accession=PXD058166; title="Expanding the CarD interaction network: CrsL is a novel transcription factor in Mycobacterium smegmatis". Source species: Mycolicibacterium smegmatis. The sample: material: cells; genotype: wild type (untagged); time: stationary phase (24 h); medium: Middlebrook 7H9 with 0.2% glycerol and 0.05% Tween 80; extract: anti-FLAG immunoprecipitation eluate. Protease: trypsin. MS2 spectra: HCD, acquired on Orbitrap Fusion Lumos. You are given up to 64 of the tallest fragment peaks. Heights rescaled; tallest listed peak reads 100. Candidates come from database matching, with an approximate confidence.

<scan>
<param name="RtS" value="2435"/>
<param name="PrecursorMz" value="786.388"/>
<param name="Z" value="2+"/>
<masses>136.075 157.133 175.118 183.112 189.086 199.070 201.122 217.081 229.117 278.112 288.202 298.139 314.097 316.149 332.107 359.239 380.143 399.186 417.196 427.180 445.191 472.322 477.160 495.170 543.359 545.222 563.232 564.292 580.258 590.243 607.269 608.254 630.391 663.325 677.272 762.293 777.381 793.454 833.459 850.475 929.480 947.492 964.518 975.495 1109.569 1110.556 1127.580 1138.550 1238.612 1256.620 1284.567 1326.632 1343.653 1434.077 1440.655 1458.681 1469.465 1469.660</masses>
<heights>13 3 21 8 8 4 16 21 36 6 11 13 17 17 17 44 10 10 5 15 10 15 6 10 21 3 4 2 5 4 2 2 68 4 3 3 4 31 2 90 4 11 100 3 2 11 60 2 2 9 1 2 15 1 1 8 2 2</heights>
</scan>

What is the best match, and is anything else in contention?
IDSEYNGYSAIAIR (confidence 99%)

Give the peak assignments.
175.118 = y1+; 288.202 = y2+; 359.239 = y3+; 472.322 = y4+; 543.359 = y5+; 630.391 = y6+; 793.454 = y7+; 850.475 = y8+; 964.518 = y9+; 1127.580 = y10+; 564.292 = y10++; 1256.620 = y11+; 1343.653 = y12+; 1458.681 = y13+; 229.117 = b2+; 316.149 = b3+; 445.191 = b4+; 608.254 = b5+; 1284.567 = b12+; 947.492 = y9-NH3+; 1109.569 = y10-H2O+; 1110.556 = y10-NH3+; 1238.612 = y11-H2O+; 1326.632 = y12-NH3+; 663.325 = y12-H2O++; 298.139 = b3-H2O+; 427.180 = b4-H2O+; 590.243 = b5-H2O+; 762.293 = b7-NH3+; 201.122 = a2+; 417.196 = a4+; 580.258 = a5+; 777.381 = precursor-H2O++; 189.086 = int SE-CO; 199.070 = int SE-H2O; 217.081 = int SE; 278.112 = int YN; 314.097 = int DSE-H2O; 332.107 = int DSE; 380.143 = int SEY; 495.170 = int DSEY; 136.075 = Imm-Y

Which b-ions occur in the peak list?
b2, b3, b4, b5 and b12.